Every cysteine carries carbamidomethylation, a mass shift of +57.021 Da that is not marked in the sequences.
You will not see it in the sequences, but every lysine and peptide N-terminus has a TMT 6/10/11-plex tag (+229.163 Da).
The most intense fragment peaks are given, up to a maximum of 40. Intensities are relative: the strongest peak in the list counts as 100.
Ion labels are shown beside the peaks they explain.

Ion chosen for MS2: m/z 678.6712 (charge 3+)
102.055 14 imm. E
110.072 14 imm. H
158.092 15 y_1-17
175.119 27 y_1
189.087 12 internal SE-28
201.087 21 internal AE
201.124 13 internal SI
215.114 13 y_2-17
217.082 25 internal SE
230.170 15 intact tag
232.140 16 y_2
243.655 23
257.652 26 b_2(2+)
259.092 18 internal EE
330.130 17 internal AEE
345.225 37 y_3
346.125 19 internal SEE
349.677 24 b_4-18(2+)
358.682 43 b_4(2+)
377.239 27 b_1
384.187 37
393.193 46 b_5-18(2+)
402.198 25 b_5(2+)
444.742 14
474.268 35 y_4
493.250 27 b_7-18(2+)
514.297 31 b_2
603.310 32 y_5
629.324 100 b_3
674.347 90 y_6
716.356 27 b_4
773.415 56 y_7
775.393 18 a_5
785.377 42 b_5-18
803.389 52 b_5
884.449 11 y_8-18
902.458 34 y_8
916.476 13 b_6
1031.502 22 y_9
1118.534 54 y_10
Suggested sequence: FHDSSISEEVAEELGR (confidence 99%)
Modified residues: only the fixed ones; Chemical formula: C84[13C]4H137N22[15N]O32; Calculated mass: 2032.9905 Da; Precursor error: +0.6 ppm; Cleavages seen: 15 of 15; Protein match: Tyrosine-protein kinase ABL2 (ABL2, P42684); Protein positions: 543-558; Taxon: Homo sapiens; Specificity: one end was not made by the enzyme

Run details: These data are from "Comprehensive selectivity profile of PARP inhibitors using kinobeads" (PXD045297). Source species: Homo sapiens. Digestion enzyme: trypsin.